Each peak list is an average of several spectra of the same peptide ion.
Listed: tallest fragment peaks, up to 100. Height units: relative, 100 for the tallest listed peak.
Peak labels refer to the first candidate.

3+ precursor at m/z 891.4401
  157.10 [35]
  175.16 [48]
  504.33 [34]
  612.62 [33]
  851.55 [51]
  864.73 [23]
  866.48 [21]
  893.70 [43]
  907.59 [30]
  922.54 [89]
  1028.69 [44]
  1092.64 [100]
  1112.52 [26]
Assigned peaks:
y7 851.55
y8 922.54
y10 1092.64
y16(2+) 893.70
Leading candidate: AVSPGFDPDVHLDMVGIANQTTM[Oxidation]LK (low, 60%)

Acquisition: Sample: Zea mays. Fragmentation was carried out by HCD. The fragment scans are low resolution (about ±0.5 m/z).